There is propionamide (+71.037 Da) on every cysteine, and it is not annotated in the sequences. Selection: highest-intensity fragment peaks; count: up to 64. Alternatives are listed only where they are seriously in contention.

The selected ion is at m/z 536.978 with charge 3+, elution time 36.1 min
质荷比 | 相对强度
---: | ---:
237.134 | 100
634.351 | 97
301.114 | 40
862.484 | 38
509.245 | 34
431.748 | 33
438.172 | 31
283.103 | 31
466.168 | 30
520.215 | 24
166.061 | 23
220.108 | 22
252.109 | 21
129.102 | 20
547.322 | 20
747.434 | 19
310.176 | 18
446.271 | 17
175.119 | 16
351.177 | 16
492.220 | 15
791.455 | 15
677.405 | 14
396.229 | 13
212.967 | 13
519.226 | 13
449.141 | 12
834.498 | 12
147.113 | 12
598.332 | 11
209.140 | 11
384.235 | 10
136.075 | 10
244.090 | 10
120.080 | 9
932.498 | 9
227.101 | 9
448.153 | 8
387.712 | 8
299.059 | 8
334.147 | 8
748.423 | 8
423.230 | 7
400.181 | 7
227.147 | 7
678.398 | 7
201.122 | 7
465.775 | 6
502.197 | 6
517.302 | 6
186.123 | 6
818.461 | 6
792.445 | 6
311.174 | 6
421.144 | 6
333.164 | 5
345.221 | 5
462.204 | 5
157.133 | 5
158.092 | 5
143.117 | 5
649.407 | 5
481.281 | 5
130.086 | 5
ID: LRNPPVNAISTTVAR, 99%
Elemental formula: C69H121N23O21
Calculated mass: 1607.9107 Da
From protein: Peroxisomal bifunctional enzyme (EHHADH, A0AAA9SND8)
Residues: 16-30
Taxon: Bos taurus
Precursor neutral mass: 1607.912 Da
Stretches of unproven order: R2-N3, P5-V6, V13-A14
Matched peaks: 175.119 -> y1 | 345.221 -> y3 | 446.271 -> y4 | 547.322 -> y5 | 634.351 -> y6 | 747.434 -> y7 | 818.461 -> y8 | 932.498 -> y9 | 748.423 -> y14++ | 384.235 -> b3 | 481.281 -> b4 | 677.405 -> b6 | 791.455 -> b7 | 396.229 -> b7++ | 862.484 -> b8 | 431.748 -> b8++ | 158.092 -> y1-NH3 | 387.712 -> b7-NH3++ | 423.230 -> b8-NH3++ | 834.498 -> a8

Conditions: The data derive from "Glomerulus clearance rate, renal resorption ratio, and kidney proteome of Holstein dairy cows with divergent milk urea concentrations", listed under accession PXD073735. Species of origin: Bos taurus. Sample details: strain: German Holstein; material: kidney cortex and medulla; medium: total mixed ration, 15% crude protein. Enzyme: trypsin. The experiment used Q Exactive HF as its mass spectrometer.